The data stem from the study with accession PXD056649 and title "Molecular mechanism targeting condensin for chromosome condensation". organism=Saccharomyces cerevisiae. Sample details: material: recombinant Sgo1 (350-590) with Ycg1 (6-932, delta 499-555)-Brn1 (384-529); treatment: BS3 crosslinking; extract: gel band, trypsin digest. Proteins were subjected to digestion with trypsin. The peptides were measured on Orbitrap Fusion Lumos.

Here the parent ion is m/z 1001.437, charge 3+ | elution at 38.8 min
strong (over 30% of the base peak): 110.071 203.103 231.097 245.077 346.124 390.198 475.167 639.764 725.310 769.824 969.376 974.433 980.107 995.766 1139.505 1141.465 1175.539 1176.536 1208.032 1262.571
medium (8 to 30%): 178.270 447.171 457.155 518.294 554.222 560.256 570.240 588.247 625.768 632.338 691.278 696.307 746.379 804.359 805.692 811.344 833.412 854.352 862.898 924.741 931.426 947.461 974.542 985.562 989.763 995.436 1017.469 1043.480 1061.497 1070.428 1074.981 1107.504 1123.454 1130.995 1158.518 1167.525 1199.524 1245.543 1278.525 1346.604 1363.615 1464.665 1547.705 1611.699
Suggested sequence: TEDEIHEDTAHLM(+15.99)TTSNNNSNNKNEK 99%
Chemical formula: C118H188N38O52S; Protein: Shugoshin (SGO1, Q08490); Protein's organism: Saccharomyces cerevisiae; Observed mass: 3001.289 Da; Residues whose order the peaks leave open: T1-E2, N24-K26
Explained peaks: 110.071 -> imm. H, 203.103 -> a2, 231.097 -> b2, 245.077 -> internal ED, 346.124 -> b3, 390.198 -> y3, 447.171 -> a4, 457.155 -> b4-H2O, 475.167 -> b4, 518.294 -> y4, 560.256 -> a5, 570.240 -> b5-H2O, 588.247 -> b5, 632.338 -> y5, 639.764 -> b11^2, 696.307 -> b12^2, 725.310 -> b6, 746.379 -> y6, 769.824 -> b13^2, 811.344 -> b14-H2O^2, 833.412 -> y7, 854.352 -> b7, 862.898 -> y15^2, 924.741 -> y24^3, 931.426 -> y16^2, 947.461 -> y8, 969.376 -> b8, 980.107 -> p-CH4SO^3, 995.436 -> p-H2O^3, 995.766 -> p-NH3^3, 1017.469 -> y18^2, 1043.480 -> y9-H2O, 1061.497 -> y9, 1070.428 -> b9, 1074.981 -> y19^2, 1107.504 -> y20-CH4SO^2, 1123.454 -> b10-H2O, 1130.995 -> y20-NH3^2, 1139.505 -> y20^2, 1141.465 -> b10, 1158.518 -> y10-NH3, 1175.539 -> y10, 1199.524 -> y21-NH3^2, 1208.032 -> y21^2, 1245.543 -> y11-NH3, 1262.571 -> y11, 1278.525 -> b11, 1346.604 -> y12-NH3, 1363.615 -> y12, 1464.665 -> y13, 1547.705 -> y14-CH4SO, 1611.699 -> y14